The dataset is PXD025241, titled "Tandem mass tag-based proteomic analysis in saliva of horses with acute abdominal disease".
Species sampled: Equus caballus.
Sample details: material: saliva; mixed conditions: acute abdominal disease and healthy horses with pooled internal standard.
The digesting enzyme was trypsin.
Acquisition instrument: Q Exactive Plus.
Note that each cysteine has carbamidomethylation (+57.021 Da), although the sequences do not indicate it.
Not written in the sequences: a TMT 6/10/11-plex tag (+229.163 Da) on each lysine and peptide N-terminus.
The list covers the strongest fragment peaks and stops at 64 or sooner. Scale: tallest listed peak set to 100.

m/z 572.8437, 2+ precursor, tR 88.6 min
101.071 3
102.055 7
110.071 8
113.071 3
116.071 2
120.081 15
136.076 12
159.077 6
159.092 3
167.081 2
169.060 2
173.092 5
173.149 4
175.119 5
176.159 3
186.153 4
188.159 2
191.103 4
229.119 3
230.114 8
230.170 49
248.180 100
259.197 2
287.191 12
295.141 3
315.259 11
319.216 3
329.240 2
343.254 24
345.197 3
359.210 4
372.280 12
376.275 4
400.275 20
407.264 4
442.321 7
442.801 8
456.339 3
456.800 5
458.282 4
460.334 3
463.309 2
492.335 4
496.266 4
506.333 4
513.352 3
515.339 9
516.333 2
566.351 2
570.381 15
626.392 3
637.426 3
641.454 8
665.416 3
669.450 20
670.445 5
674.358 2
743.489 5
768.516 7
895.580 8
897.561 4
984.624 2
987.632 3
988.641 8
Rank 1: ILGGVVEGTA [0.99]
Bond coverage: 7 of 9
Specificity: one end was not made by the enzyme
Fragment assignments: 191.103 y2, 343.254 b1, 456.339 b2, 570.381 b4, 669.450 b5, 768.516 b6, 897.561 b7, 173.092 y2-H2O, 230.114 y3-H2O, 315.259 a1, 641.454 a5, 102.055 E immonium, 230.170 cleaved tag